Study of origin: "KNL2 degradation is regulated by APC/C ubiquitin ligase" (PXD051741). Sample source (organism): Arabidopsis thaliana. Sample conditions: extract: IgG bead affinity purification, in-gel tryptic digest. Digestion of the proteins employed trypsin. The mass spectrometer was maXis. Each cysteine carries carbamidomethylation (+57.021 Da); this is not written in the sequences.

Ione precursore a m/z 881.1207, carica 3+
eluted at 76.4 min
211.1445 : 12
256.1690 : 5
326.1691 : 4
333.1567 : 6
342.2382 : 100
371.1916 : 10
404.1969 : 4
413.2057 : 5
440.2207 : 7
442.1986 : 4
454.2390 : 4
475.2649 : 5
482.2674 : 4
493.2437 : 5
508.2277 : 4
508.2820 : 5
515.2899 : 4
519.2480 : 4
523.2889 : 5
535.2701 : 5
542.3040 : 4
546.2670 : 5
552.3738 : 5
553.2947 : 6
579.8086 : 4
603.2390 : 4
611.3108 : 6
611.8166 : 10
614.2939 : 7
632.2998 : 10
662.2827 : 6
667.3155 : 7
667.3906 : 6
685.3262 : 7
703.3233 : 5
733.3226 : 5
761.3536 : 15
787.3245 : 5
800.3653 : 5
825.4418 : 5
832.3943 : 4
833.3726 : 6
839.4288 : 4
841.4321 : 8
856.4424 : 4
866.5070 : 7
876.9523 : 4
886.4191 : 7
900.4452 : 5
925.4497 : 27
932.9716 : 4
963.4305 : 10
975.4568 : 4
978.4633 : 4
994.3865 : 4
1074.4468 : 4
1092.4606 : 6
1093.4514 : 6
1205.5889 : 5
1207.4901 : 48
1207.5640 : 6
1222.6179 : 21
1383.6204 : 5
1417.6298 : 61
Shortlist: {"QLESIGFVGVQNFPTVGLFDGNFR": "60%", "other": "40%"}
Interpreted peaks: 925.45 (y8); 1222.62 (y11); 611.82 (y11++); 371.19 (b3); 1205.59 (y11-NH3); 553.29 (b5-H2O)
Probably co-isolated: VGGFAAEEAMEDPIPIL/2 at m/z 879.93, with 342.24 (y3); 552.37 (y5); 632.30 (b7); 1092.46 (b11); 1207.49 (b12); 1417.63 (b14)